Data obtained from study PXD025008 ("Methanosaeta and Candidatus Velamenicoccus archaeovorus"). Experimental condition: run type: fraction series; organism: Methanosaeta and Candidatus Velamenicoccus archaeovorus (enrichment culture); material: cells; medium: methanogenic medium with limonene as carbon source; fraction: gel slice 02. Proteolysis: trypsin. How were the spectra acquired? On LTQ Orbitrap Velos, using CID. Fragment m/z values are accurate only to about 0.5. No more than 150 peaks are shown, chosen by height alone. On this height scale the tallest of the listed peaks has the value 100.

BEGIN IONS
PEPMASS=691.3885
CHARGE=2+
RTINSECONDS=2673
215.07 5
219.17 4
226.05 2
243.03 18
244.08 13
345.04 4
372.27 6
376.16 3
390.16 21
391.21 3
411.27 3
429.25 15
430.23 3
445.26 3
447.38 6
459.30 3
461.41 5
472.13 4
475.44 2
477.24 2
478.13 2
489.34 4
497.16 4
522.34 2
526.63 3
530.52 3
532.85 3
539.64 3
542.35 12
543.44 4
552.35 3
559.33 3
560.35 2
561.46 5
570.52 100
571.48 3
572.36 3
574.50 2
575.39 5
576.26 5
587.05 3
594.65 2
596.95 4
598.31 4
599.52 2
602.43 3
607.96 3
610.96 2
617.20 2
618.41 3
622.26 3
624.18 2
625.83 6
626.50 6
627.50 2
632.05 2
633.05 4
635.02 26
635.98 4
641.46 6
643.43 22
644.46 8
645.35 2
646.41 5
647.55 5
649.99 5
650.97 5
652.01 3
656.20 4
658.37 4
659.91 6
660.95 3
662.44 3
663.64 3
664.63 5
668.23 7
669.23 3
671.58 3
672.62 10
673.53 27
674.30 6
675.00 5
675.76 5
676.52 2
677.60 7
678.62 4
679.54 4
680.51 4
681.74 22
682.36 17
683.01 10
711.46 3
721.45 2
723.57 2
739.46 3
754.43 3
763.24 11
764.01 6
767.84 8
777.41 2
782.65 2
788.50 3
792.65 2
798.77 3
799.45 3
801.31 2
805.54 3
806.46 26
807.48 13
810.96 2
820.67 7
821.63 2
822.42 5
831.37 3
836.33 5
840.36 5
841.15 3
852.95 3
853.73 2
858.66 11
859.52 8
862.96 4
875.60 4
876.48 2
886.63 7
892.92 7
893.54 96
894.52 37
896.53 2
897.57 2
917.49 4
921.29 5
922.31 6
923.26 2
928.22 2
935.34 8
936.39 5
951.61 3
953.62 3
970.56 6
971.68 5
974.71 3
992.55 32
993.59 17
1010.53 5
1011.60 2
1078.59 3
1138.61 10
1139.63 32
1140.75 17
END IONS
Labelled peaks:
429.25	y4
542.35	y5
643.43	y6
806.46	y7
893.54	y8
992.55	y9
1139.63	y10
570.52	y10^2
635.02	y11^2
243.03	b2
390.16	b3
489.34	b4
840.36	b7
1010.53	b9
1138.61	b10
411.27	y4-18
822.42	b7-18
682.36	p-18^2
391.21	b3 iso1
430.23	y4 iso1
543.44	y5 iso1
644.46	y6 iso1
807.48	y7 iso1
894.52	y8 iso1
993.59	y9 iso1
1011.60	b9 iso1
1140.75	y10 iso1
Call: LEFVSYTLGKPK - very high
Monoisotopic mass: 1380.7653 Da
Intensity explained: 51%
Cleavages seen: 10 of 11
Precursor neutral mass: 1380.762 Da